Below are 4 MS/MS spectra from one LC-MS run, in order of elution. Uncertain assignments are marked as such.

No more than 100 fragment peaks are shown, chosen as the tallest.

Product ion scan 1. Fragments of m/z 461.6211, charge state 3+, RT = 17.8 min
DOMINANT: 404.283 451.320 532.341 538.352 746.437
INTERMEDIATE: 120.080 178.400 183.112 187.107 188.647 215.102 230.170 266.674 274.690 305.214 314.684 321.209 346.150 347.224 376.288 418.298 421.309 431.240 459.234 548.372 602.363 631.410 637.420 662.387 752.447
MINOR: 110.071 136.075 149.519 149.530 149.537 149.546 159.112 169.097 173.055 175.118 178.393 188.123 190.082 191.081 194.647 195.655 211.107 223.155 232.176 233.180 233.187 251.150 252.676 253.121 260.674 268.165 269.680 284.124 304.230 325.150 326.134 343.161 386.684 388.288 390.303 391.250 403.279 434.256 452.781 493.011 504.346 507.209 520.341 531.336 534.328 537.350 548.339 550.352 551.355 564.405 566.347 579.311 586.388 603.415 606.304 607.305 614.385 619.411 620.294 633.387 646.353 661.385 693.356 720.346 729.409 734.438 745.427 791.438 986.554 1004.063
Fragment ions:
451.32 y1+
538.35 y2+
269.68 y2++
637.42 y3+
752.45 y4+
404.28 b1+
532.34 b2+
631.41 b3+
746.44 b4+
520.34 y2-H2O+
260.67 y2-H2O++
619.41 y3-H2O+
734.44 y4-H2O+
614.39 b3-NH3+
729.41 b4-NH3+
376.29 a1+
504.35 a2+
603.42 a3+
159.11 internal VS-CO
169.10 internal VS-H2O
187.11 internal VS
215.10 internal VD
343.16 internal QVD
305.21 whole tag
Matches:
  [TMTpro]-VQVDVSK[TMTpro] (0.95)

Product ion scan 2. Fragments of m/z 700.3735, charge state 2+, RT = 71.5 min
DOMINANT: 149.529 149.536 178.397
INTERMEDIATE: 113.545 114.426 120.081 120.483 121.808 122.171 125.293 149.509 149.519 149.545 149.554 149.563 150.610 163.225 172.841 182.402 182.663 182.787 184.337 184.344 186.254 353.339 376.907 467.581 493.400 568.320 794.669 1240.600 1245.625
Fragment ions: -
Matches: no confident match

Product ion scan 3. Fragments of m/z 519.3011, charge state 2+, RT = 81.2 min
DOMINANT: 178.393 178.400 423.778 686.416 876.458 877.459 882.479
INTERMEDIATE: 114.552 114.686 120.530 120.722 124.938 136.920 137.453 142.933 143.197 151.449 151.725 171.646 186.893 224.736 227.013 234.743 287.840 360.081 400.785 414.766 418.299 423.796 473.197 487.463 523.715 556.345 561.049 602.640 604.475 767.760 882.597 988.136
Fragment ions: -
Matches: unassigned

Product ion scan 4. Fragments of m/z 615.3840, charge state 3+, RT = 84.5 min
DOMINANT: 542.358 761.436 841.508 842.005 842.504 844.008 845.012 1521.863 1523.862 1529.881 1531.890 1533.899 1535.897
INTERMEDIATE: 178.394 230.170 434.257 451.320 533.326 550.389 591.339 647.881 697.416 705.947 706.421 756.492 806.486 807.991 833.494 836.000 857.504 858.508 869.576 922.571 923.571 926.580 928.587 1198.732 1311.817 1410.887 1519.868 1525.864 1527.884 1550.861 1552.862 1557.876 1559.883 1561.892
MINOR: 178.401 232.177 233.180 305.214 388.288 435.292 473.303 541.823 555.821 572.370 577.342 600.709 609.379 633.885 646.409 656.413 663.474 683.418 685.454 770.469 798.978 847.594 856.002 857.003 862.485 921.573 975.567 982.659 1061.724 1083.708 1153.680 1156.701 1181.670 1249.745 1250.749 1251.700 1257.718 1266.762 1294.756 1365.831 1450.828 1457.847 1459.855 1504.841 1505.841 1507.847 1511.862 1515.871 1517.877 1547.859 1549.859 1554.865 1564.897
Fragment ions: -
Matches: not identified

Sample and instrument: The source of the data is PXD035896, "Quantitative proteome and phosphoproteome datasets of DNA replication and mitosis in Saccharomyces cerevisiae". Biological source: Saccharomyces cerevisiae. Conditions of this sample: strain: W303; material: cells; genotype: wild type; medium: YEPD (yeast extract, peptone, glucose); method: TMT isobaric labelling. Protease: trypsin. For these spectra the fragmentation method was HCD.